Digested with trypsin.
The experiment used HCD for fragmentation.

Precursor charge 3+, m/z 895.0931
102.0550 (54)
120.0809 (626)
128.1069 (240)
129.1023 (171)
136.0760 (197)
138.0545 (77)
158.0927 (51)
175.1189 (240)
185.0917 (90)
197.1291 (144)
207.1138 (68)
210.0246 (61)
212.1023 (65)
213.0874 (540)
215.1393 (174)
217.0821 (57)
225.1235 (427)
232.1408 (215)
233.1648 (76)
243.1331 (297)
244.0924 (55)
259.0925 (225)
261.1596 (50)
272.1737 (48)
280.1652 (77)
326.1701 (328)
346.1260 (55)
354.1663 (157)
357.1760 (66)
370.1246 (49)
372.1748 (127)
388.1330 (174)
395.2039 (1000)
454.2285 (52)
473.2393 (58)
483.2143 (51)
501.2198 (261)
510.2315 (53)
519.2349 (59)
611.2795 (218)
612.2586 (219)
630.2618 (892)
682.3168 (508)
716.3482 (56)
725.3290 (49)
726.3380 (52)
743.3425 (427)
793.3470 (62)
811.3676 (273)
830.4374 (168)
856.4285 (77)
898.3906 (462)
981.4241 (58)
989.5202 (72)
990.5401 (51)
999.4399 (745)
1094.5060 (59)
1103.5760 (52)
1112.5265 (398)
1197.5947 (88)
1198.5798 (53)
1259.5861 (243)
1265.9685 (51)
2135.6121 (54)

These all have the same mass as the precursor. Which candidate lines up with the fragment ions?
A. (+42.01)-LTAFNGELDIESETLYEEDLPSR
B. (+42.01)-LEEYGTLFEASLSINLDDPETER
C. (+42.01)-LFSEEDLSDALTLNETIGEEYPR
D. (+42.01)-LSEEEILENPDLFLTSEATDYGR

D: (+42.01)-LSEEEILENPDLFLTSEATDYGR. The counts of b and y ions that match are 2 for A, 1 for B, 3 for C and 16 for D.

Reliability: secure
Peaks accounted for: y3+ at 395.2039, b5+ at 630.2618, y9+ at 999.4399, imm. F at 120.0809, int(PD) at 213.0874, y6+ at 682.3168, y8+ at 898.3906, b2-H2O+ at 225.1235, b6+ at 743.3425, y10+ at 1112.5265, int(PDL) at 326.1701, b2+ at 243.1331, b4+ at 501.2198, y11+ at 1259.5861, a1+ at 128.1069, y1+ at 175.1189, int(EE) at 259.0925, y5+ at 611.2795, y2+ at 232.1408, imm. Y at 136.0760, a2+ at 215.1393, int(EEE) at 388.1330, b3-H2O+ at 354.1663, b3+ at 372.1748, int(PD-CO) at 185.0917, b7+ at 856.4285, int(LF-CO) at 233.1648, int(LEN) at 357.1760, int(NP) at 212.1023, y7-H2O+ at 793.3470, y10-H2O+ at 1094.5060, int(PDLF) at 473.2393, y9-H2O+ at 981.4241, int(SE) at 217.0821, int(EN) at 244.0924, int(SEE) at 346.1260, imm. E at 102.0550, y4+ at 510.2315, int(LENP) at 454.2285, y1-NH3+ at 158.0927, int(LF) at 261.1596, int(EEE-H2O) at 370.1246, b6-H2O+ at 725.3290